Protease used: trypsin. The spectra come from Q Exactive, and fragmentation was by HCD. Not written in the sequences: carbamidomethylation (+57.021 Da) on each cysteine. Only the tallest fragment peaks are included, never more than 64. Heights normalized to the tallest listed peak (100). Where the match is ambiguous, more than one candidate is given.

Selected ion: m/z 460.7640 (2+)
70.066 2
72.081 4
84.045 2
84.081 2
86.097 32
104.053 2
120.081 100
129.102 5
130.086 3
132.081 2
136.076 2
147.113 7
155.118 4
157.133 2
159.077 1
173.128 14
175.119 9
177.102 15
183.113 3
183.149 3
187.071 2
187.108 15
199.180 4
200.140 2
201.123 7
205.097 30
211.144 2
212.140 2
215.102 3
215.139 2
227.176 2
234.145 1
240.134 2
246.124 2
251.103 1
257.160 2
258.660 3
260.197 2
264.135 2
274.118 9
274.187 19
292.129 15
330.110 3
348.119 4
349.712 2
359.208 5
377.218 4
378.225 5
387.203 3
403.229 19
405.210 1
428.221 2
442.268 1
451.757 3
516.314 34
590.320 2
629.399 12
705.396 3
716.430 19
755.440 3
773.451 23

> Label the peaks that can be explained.
y1 +R 175.119, y2 +V 274.187, y3 +E 403.229, y4 +I 516.314, y4^2+ 258.660, y5 +L 629.399, y6 +S 716.430, y7 +G 773.451, b2 +FG 205.097, b3 +S 292.129, b4 +L 405.210, y2-NH3 257.160, y6-H2O^2+ 349.712, y7-H2O 755.440, y7-H2O^2+ 378.225, b3-H2O 274.118, b4-H2O 387.203, a2 177.102, a3 264.135, a4 377.218, p-H2O^2+ 451.757, SL-CO internal 173.128, SL-H2O internal 183.113, LI-CO internal 199.180, SL internal 201.123, LI internal 227.176, V immonium 72.081, E-H2O immonium 84.045, L/I immonium 86.097, F immonium 120.081

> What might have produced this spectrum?
FGSLIEVR
Estimated probability: 0.99
Also possible: none